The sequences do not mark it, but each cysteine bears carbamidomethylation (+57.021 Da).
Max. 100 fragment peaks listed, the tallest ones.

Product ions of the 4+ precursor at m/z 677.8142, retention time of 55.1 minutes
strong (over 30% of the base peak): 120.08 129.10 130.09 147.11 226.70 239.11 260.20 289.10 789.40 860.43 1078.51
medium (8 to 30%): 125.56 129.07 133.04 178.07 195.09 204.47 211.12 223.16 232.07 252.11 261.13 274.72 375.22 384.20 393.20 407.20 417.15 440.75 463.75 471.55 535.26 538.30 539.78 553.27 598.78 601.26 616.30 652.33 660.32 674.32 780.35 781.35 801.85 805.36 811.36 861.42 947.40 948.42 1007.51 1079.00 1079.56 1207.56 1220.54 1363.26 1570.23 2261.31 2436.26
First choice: HTGEKPYLCQQCGAAFAHNYDLK
Est. probability: 0.99
Chemical formula: C118H174N34O36S2; Monoisotopic mass: 2707.2271 Da; Error: +0.2 ppm; Explained intensity: 59%; Bonds covered: 14 of 22; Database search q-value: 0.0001; Stretches of unproven order: H1-T2, G3-K5, P6-Y7, C9-G13
Ion assignments: 120.08: Imm-F | 129.07: int. GA | 129.10: y1-H2O | 130.09: y1-NH3 | 133.04: Imm-C(cam) | 147.11: y1 | 211.12: a2 | 239.11: b2 | 252.11: int. HN | 260.20: y2 | 261.13: int. PY | 289.10: int. CQ | 375.22: y3 | 407.20: b7++ | 417.15: int. CQQ | 463.75: b8++ | 535.26: b5-H2O | 538.30: y4 | 539.78: y9++ | 553.27: b5 | 598.78: b10-H2O++ | 652.33: y5 | 780.35: b13++ | 789.40: y6 | 860.43: y7 | 948.42: y16++ | 1007.51: y8 | 1078.51: y9

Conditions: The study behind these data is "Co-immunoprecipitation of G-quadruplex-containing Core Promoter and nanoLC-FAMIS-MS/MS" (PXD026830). The material is from Homo sapiens. Experimental condition: strain: HEK293T; material: nuclear extract; extract: pull-down with biotinylated G4-containing core promoter DNA; treatment: vehicle (DMSO). The digestion used trypsin. Mass spectrometer Orbitrap Exploris 480, fragmentation HCD.